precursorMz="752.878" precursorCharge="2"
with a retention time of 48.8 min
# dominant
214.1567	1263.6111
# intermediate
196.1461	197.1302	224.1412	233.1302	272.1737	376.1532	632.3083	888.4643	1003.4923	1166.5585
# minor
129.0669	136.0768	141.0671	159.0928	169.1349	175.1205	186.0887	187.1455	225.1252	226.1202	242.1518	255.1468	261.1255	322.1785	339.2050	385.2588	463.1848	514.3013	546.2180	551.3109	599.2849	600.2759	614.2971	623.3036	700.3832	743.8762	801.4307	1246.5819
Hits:
  QLPYDSTWELPR [99%]
PTMs: none; Molecular formula: C69H101N17O21; Calculated monoisotopic mass: 1503.7358 Da; Explained intensity: 85%; Protein: Platelet-derived growth factor receptor beta (PDGFRB, P09619); Protein positions: 586-597; Precursor neutral mass: 1503.741 Da
Assigned peaks:
ion	m/z
imm. Y	136.08
imm. W	159.09
y1	175.12
a2	214.16
b2-H2O	224.14
b2-NH3	225.13
int PY-CO	233.13
b2	242.15
y2-NH3	255.15
int PY	261.13
y2	272.17
b3-NH3	322.18
b3	339.21
int PYD	376.15
y3	385.26
int PYDS	463.18
y4	514.30
b5-H2O	599.28
b5-NH3	600.28
y10-H2O 2+	623.30
y10 2+	632.31
y5	700.38
parent-H2O 2+	743.88
y6	801.43
y7	888.46
y8	1003.49
y9	1166.56
y10-NH3	1246.58
y10	1263.61

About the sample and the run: The sample was sourced from Homo sapiens. Fragmentation used: HCD.